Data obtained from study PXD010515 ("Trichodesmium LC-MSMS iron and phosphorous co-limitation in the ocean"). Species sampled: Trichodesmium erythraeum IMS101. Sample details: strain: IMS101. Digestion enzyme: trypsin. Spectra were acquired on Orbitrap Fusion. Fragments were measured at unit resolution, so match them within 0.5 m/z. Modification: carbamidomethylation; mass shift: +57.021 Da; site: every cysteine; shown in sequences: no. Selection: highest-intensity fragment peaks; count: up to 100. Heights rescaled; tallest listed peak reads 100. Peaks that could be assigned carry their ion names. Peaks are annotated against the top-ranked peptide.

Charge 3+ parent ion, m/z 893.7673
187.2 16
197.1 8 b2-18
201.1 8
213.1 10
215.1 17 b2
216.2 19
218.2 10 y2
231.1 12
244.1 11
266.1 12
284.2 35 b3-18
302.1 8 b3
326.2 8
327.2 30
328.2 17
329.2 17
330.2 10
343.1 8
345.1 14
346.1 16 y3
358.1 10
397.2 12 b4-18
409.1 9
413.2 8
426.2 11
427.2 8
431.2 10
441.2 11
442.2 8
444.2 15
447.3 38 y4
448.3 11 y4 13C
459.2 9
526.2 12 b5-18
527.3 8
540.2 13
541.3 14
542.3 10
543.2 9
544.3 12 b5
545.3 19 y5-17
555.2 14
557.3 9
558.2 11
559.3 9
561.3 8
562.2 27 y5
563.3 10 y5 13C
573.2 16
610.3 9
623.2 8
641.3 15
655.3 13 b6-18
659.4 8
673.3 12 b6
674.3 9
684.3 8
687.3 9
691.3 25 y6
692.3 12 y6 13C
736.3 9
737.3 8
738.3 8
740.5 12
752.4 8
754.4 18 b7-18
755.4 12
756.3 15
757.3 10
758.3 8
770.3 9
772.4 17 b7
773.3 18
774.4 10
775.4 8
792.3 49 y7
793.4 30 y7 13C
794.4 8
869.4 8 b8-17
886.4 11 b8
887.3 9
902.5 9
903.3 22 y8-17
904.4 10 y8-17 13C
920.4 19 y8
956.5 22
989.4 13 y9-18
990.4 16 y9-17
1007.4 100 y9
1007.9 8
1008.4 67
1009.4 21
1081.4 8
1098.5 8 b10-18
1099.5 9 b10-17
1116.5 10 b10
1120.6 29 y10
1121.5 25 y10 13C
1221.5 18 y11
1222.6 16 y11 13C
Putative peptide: LTSIEEVNTEVNETISQTEDTQAK (confident, 99%)
Mods: none | Elemental formula: C110H183N29O48 | Calculated monoisotopic mass: 2678.2770 Da | Matched intensity: 49% | Backbone bonds with an ion: 17 of 23 | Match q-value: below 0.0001 | From protein: Ycf66-like protein (Tery_3901, Q10XT8) | Residues: 253-276 | Taxon: Trichodesmium erythraeum | Precursor neutral mass: 2678.280 Da | Residues the ladder does not order: L1-T2, I4-E5, T9-E10, V11-E13, A23-K24